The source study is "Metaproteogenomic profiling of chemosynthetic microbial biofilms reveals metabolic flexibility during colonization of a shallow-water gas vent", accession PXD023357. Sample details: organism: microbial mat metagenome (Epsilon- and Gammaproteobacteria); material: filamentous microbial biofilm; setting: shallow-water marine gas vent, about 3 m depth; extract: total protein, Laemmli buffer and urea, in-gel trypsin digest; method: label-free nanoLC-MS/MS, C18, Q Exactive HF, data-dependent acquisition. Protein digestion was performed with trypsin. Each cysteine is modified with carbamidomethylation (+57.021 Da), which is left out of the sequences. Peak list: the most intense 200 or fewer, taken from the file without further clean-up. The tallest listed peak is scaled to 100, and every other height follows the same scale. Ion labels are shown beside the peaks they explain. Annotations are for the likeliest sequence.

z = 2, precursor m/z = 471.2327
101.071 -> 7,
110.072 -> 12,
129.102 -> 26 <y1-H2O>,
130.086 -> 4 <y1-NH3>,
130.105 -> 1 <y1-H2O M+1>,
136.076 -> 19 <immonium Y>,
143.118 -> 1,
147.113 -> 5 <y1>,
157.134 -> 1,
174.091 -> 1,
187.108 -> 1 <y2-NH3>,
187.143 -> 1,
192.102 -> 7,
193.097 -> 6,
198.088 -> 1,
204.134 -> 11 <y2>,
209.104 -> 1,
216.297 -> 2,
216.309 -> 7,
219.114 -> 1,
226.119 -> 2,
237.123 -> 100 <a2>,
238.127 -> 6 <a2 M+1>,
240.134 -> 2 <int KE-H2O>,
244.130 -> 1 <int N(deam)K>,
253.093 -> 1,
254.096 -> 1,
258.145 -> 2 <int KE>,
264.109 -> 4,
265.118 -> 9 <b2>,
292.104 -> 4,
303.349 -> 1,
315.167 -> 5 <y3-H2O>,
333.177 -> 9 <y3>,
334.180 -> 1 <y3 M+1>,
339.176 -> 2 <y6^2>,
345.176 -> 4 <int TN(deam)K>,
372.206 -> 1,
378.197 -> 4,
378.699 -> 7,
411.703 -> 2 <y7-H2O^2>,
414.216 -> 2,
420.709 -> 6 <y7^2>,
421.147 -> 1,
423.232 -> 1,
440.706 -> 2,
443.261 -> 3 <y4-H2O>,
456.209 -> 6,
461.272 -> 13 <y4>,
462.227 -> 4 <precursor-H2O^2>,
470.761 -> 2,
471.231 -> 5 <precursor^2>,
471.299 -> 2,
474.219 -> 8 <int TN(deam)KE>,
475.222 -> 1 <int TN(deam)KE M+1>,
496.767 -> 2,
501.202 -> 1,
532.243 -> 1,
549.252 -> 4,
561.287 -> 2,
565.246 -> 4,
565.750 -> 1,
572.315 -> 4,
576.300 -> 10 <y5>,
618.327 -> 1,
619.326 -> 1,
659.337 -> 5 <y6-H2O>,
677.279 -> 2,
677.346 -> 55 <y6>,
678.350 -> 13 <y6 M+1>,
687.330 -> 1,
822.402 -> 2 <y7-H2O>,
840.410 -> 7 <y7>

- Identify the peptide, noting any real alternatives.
  TYTN(deam)KEGK
Estimated confidence: secure, 99%
Next best: n/a

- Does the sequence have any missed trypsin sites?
  The sequence shows 1: after K5.